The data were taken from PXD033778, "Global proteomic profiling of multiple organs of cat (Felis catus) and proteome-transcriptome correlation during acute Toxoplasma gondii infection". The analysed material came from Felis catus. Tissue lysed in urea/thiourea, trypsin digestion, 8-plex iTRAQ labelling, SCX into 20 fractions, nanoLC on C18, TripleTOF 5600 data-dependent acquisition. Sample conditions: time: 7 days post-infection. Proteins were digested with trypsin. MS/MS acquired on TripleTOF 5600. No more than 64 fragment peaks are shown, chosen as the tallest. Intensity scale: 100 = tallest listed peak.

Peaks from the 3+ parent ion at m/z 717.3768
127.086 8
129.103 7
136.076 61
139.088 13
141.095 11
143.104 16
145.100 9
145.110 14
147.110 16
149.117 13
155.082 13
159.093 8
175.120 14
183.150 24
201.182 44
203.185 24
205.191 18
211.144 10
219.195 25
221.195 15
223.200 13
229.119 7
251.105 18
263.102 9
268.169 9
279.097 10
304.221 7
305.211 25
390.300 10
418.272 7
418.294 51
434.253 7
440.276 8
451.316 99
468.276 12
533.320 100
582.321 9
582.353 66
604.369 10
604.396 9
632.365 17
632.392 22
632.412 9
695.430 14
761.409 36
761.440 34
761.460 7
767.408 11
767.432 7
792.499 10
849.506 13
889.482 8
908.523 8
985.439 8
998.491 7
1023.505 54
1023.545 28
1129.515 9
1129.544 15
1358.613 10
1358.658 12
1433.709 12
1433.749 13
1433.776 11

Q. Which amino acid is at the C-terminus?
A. That is lysine (K).

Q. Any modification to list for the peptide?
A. Yes. Reportable: an iTRAQ 8-plex tag on the N-terminus and an iTRAQ 8-plex tag on K13.

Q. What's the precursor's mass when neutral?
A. Mass (neutral) 2149.109 Da, computed as (m/z − 1.00728) × 3.

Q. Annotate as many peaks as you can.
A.
451.316,y_1 +K[iTRAQ8plex]
582.353,y_2 +M
695.430,y_3 +L
792.499,y_4 +P
849.506,y_5 +G
418.294,b_1 +[iTRAQ8plex]-I
533.320,b_2 +D
632.392,b_3 +V
761.440,b_4 +E
1023.545,b_6 +FD
1358.658,b_9 +YDG
390.300,a_1
604.396,a_3
127.086,GP-CO internal
155.082,GP internal
183.150,PL-CO internal
211.144,PL internal
229.119,VE internal
263.102,FD internal
279.097,DY internal
136.076,immonium Y
305.211,tag ion

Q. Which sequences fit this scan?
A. [iTRAQ8plex]-IDVEFDYDGPLMK[iTRAQ8plex] - confident

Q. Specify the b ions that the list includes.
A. b1, b2, b3, b4, b6 and b9.

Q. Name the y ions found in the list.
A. y1, y2, y3, y4 and y5.